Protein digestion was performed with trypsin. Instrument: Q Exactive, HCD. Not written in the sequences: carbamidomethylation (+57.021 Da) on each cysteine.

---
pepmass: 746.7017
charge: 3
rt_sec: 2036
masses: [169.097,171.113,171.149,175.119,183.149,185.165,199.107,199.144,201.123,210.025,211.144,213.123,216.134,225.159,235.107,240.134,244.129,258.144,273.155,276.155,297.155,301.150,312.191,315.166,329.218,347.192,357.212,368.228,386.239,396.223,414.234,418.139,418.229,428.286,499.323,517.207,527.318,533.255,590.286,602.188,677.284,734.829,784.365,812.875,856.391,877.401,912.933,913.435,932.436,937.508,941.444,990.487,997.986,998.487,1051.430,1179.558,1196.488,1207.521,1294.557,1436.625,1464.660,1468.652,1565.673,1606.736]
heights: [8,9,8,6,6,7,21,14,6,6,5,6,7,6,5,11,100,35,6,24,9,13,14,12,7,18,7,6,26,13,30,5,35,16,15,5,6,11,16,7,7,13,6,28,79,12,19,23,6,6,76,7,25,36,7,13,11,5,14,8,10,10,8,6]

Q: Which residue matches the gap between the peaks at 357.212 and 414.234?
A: A difference of 57.022 is observed; it matches glycine (G), residue mass 57.021.

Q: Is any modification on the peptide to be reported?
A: Yes. Modification(s): deamidation on Q17.

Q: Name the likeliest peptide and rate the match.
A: SGVLGISGVSSDFRDVQ(deam)DAAEK
ID confidence: 95%

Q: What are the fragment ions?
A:
276.16,y2
347.19,y3
418.23,y4
533.26,y5
1179.56,y10
590.29,y10(2+)
1468.65,y13
734.83,y13(2+)
784.37,y14(2+)
812.88,y15(2+)
856.39,y16(2+)
912.93,y17(2+)
941.44,y18(2+)
997.99,y19(2+)
244.13,b3
357.21,b4
414.23,b5
527.32,b6
258.14,y2-18
1606.74,y15-18
932.44,y18-18(2+)
396.22,b5-18
216.13,a3
329.22,a4
386.24,a5
499.32,a6
171.11,int LG
201.12,int IS
315.17,int GISG
913.44,y17(2+) isotope
998.49,y19(2+) isotope

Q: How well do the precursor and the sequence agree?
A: We calculate m/z 746.7010, so the error is +0.9 ppm.

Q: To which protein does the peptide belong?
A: Acetate kinase (ackA, O52594, Acetivibrio thermocellus), residues 272 to 293.

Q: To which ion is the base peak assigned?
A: Identity of m/z 244.129: b3 - the first 3 residues (SGV), charge 1+.